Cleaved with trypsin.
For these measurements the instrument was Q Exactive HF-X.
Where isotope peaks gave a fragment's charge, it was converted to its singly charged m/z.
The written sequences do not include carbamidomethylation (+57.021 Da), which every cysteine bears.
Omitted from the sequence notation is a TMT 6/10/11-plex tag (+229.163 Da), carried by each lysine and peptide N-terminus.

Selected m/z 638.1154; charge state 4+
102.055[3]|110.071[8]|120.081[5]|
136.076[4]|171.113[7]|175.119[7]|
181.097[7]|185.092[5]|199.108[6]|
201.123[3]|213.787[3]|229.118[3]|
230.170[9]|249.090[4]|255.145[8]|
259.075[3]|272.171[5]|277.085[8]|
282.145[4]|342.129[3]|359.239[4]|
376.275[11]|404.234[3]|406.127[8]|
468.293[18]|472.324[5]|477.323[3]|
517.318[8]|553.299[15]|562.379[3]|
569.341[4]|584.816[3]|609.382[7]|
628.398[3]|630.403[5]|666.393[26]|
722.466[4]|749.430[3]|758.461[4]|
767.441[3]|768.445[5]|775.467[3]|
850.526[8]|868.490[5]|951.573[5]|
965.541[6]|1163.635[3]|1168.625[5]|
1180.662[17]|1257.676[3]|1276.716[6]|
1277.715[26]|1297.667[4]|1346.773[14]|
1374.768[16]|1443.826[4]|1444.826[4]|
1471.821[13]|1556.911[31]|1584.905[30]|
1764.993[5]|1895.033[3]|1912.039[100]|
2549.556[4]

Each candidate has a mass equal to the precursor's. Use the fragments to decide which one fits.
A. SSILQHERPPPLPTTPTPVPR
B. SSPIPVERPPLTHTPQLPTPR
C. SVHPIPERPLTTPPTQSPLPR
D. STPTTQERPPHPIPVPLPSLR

A, peptide SSILQHERPPPLPTTPTPVPR. Matched b and y ions by option: 17 for A, 3 for B, 3 for C and 1 for D.

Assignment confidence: confident, 99%
Labelled peaks: immonium E = 102.06 | immonium H = 110.07 | y1 = 175.12 | intact tag = 230.17 | y2-NH3 = 255.15 | y2 = 272.17 | b2 = 404.23 | y4 = 468.29 | b3 = 517.32 | y5 = 569.34 | b4 = 630.40 | y6 = 666.39 | y7-H2O = 749.43 | b5 = 758.46 | y7 = 767.44 | y8 = 868.49 | y9 = 965.54 | b8-NH3 = 1163.64 | b8 = 1180.66 | b9 = 1277.72 | a10 = 1346.77 | b10 = 1374.77 | a11 = 1443.83 | a11 isotope = 1444.83 | b11 = 1471.82 | a12 = 1556.91 | b12 = 1584.91 | b14-H2O = 1764.99